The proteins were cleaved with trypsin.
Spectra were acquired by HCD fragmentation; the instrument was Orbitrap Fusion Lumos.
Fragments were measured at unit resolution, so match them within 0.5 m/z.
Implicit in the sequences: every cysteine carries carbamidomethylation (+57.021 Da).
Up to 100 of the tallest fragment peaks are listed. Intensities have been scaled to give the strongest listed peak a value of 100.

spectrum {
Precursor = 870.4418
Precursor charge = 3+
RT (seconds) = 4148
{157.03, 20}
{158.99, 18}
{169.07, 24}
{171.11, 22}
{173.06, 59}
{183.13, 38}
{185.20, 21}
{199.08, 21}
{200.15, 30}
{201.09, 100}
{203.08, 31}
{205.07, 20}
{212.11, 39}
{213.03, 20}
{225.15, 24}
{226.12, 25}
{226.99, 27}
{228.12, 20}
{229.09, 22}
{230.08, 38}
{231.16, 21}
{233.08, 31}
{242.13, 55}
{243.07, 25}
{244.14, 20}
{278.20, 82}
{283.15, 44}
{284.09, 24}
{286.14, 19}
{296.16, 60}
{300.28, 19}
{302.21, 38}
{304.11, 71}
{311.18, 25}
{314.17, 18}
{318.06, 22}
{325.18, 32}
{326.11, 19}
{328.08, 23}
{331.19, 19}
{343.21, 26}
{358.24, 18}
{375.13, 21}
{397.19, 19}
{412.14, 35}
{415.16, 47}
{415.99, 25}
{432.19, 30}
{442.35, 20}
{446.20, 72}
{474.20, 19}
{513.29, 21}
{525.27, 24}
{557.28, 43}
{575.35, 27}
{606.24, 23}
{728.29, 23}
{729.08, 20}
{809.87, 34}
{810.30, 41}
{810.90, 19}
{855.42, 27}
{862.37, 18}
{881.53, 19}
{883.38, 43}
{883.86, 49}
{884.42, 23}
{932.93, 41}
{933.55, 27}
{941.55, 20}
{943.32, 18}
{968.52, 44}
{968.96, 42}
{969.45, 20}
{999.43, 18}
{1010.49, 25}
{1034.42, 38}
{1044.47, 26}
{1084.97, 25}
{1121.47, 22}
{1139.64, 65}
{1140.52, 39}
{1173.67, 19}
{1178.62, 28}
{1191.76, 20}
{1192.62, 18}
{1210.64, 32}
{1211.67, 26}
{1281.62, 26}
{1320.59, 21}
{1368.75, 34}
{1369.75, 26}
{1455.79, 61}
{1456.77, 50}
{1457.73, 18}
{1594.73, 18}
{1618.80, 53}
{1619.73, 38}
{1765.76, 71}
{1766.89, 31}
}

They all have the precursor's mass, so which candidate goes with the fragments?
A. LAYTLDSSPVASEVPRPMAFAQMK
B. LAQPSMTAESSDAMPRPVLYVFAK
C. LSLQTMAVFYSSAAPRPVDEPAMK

Selected: C, LSLQTMAVFYSSAAPRPVDEPAMK. Count of matched b and y ions: 2 for A, 6 for B and 22 for C.

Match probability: 99%
Peak labels:
278.20,y2
446.20,y4
575.35,y5
1139.64,y10
1210.64,y11
1281.62,y12
1368.75,y13
1455.79,y14
1618.80,y15
810.30,y15 2+
1765.76,y16
883.86,y16 2+
932.93,y17 2+
968.52,y18 2+
1034.42,y19 2+
1084.97,y20 2+
201.09,b2
314.17,b3
442.35,b4
862.37,b16 2+
331.19,y3-H2O
183.13,b2-H2O
296.16,b3-H2O
525.27,b5-H2O
173.06,a2
286.14,a3
728.29,y14 2+ or b7-NH3
1140.52,y10 isotope
1211.67,y11 isotope
1369.75,y13 isotope
1456.77,y14 isotope
1619.73,y15 isotope
1766.89,y16 isotope